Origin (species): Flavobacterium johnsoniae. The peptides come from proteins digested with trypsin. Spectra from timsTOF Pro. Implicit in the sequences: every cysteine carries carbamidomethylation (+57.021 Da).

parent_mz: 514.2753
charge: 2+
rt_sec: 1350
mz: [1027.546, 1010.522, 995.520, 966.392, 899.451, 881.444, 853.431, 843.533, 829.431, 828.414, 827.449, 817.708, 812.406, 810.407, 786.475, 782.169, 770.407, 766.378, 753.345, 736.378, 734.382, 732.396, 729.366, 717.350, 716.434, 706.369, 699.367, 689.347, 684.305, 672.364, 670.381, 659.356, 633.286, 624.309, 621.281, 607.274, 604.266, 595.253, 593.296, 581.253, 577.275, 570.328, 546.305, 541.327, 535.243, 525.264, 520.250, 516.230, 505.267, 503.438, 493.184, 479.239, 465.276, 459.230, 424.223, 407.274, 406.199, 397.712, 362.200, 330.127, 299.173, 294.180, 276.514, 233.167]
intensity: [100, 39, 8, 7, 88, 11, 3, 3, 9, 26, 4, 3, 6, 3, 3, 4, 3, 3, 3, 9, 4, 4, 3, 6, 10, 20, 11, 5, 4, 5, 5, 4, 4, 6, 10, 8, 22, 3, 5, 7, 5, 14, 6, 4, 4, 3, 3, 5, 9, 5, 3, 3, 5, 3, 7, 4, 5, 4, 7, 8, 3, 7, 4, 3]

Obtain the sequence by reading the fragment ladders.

In neutral form, the 2+ precursor at m/z 514.2753 has a mass of 1026.536 Da.

The y ions, taken from the C-terminus, build up from water plus a proton (19.018):
y2 294.180: +275.162 = a gap that could be F + K
y4 570.328: +276.148 = a gap that could be L/I + Y
y5 699.367: +129.039 = E
y6 828.414: +129.047 = E
y7 899.451: +71.037 = A
MH+ minus the last y ion: 128.09 = K

With a proton (1.007) as the starting point, the b ladder from the N-terminus reads:
b? 621.281: +620.274 = residues left unassigned
b? 734.382: +113.101 = L/I
b? 881.444: +147.062 = F
MH+ less water exceeds the last b ion by 128.09, corresponding to K

Between the cleavages of b 621.281 and y 570.328, by the precursor mass: 163.06 = Y

Record: peptide KAEEYLFK, matched; mass 1026.539 Da, calculated. Caveat: nothing in these steps tells L from I.

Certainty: 99%
Marked peaks:
- y2, 294.180
- int. AEE, 330.127
- y6-NH3++, 406.199
- int. YLF, 424.223
- precursor-H2O++, 505.267
- int. EEYL, 535.243
- y4, 570.328
- a5, 593.296
- b5-NH3, 604.266
- b5, 621.281
- y5, 699.367
- b6-NH3, 717.350
- b6, 734.382
- y6-H2O, 810.407
- y6, 828.414
- b7, 881.444
- y7, 899.451
- precursor, 1027.546